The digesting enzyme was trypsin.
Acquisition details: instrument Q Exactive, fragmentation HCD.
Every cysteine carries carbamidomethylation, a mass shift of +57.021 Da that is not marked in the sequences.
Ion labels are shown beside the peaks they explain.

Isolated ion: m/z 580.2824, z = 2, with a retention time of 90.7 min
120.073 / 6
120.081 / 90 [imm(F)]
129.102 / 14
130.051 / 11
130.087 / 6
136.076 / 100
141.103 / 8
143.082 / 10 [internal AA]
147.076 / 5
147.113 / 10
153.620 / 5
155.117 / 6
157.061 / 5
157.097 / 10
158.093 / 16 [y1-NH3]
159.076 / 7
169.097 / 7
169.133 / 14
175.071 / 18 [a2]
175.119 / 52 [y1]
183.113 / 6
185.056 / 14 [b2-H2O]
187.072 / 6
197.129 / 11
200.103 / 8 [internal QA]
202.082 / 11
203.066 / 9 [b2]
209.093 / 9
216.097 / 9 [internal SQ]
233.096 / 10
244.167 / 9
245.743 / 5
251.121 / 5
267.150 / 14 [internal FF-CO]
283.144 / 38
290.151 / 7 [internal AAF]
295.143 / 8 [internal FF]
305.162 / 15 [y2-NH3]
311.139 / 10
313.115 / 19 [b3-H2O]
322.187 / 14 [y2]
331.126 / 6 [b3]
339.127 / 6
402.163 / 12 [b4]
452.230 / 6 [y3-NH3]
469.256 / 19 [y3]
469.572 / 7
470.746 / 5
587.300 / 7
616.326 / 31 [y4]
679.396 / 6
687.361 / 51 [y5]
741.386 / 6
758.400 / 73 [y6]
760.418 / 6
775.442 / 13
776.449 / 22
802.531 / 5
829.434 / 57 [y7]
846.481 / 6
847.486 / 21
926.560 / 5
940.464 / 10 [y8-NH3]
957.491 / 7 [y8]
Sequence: DSQAAAFFFR
Assignment confidence: 99%
Could also be: none found
Modified residues: none
Elemental formula: C54H74N14O15
Calculated mass: 1158.5458 Da
Explained intensity: 56%
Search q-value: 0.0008
Measured neutral mass: 1158.550 Da
Order not fixed by the main ion series: D1-S2